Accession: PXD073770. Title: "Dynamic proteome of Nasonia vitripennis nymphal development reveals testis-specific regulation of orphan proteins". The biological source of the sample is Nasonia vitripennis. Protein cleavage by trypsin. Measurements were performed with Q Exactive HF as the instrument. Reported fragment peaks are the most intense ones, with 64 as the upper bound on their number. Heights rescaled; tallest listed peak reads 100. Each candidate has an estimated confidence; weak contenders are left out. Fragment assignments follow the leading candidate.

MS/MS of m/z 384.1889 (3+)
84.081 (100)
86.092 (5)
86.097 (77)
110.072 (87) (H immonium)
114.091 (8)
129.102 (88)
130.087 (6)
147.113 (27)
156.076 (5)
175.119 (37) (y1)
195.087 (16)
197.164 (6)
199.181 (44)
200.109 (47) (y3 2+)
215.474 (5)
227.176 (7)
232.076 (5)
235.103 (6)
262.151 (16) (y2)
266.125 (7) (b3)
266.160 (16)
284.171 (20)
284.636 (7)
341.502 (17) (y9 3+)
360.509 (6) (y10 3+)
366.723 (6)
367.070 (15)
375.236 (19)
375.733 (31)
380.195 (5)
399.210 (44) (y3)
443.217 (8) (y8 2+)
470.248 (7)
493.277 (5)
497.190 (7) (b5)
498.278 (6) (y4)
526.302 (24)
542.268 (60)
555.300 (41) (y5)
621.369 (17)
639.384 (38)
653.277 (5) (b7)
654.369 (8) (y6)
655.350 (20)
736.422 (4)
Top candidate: AGHC(cam)AVGVHSR 99%
Modified residues: carbamidomethylation on C4
Chemical formula: C46H75N19O14S
Share of listed intensity explained: 32%
Bonds covered: 9 of 10
Stretches of unproven order: C4-A5